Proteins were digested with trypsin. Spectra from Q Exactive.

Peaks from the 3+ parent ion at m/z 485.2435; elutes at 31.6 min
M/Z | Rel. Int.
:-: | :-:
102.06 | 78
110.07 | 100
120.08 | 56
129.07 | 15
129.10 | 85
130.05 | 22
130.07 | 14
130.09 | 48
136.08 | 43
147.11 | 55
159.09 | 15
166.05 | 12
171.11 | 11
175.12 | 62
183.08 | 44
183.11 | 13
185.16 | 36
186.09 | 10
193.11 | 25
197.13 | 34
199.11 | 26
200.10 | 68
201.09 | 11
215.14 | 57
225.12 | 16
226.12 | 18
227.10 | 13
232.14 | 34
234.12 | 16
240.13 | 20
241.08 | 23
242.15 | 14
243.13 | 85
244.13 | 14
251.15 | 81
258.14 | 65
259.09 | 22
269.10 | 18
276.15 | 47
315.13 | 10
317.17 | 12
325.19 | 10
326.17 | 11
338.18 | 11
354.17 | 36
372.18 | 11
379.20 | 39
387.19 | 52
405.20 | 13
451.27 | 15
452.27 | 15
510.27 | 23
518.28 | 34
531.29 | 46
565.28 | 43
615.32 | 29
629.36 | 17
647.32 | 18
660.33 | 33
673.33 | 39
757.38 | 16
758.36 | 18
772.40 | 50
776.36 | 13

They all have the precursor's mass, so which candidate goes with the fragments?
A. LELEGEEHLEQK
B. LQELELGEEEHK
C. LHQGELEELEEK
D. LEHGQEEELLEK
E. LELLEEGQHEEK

C fits best.

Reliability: high, 99%
Peak labels:
mz,ion
102.06,immonium E
110.07,immonium H
129.10,y1-H2O
130.09,y1-NH3
147.11,y1
251.15,b2
258.14,y2-H2O
276.15,y2
315.13,int QGE
379.20,b3
387.19,y3-H2O
405.20,y3
518.28,y4
565.28,b5
647.32,y5
758.36,y6-H2O
776.36,y6